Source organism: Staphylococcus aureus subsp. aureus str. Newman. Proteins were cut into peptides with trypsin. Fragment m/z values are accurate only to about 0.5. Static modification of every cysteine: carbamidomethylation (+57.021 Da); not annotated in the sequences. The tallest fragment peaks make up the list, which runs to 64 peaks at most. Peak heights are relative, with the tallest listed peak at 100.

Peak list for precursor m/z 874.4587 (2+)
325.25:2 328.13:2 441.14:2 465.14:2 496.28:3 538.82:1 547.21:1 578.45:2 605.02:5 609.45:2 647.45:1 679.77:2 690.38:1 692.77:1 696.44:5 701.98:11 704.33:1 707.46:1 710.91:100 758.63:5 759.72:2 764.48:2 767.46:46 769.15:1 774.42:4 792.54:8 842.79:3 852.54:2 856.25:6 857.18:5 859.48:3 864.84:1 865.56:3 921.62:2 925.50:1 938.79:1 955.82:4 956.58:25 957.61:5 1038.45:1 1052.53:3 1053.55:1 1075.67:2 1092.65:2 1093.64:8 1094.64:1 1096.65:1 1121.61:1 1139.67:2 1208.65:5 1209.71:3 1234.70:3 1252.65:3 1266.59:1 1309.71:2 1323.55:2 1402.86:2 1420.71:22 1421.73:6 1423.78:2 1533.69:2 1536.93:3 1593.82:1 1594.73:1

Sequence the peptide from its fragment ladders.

Precursor m/z 874.4587 at 2+ works out to 1746.903 Da neutral mass.

Here is the y series, read from the C-terminus and starting from water plus a proton (19.018):
y 325.25: +306.23 = a gap, not read here
y 496.28: +171.03 = a gap that could be G + N
y 609.45: +113.17 = L/I
y 696.44: +86.99 = S
y 859.48: +163.04 = Y
y 956.58: +97.10 = P
y 1093.64: +137.06 = H
y 1208.65: +115.01 = D
y 1420.71: +212.06 = a gap that could be D + P, or L/I + V
y 1533.69: +112.98 = L/I
Gap from the last y ion to MH+: 214.22 = a gap that could be D + V, or L/I + T

In the b series, reading runs from the N-terminus and begins at a proton (1.007):
b 328.13: +327.12 = a gap, not read here
b 792.54: +464.41 = a gap, not read here
b 1052.53: +259.99 = a gap that could be E + M, or F + L/I, or L/I + M(+15.99), or P + Y
b 1139.67: +87.14 = S
b 1252.65: +112.98 = L/I
b 1309.71: +57.06 = G
b 1423.78: +114.07 = N
b 1536.93: +113.15 = L/I
b 1593.82: +56.89 = G
From the final b ion to the full peptide (MH+, water subtracted): 136.08 = a gap, not read here

Partial sequence: <gap 214.22>L<gap 212.06>DHPYSLGNLG<gap 136.08>. Mass does not tell L from I, so L stands for either.

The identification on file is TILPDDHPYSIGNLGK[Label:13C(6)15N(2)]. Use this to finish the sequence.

Gap 214.22 -> TI (214.132)
Gap 212.06 -> PD (212.080)
Gap 136.08 -> K[Label:13C(6)15N(2)] (136.109)
Its calculated mass is 1746.903 Da, and the precursor gives 1746.903.

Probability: 99%
What each peak is:
y3 325.25
b3 328.13
y5 496.28
y11 2+ 605.02
y6 609.45
y7 696.44
y13-H2O 2+ 701.98
y13 2+ 710.91
a7 764.48
y14 2+ 767.46
b7-H2O 774.42
b7 792.54
y8 859.48
precursor-H2O 2+ 865.56
y9 956.58
y9 isotope 957.61
b9 1052.53
b9 isotope 1053.55
y10 1093.64
y10 isotope 1094.64
b10 1139.67
y11 1208.65
y11 isotope 1209.71
b11-H2O 1234.70
b11 1252.65
b12 1309.71
y13 1420.71
y13 isotope 1421.73
b13 1423.78
y14 1533.69
b14 1536.93
b15 1593.82
b15 isotope 1594.73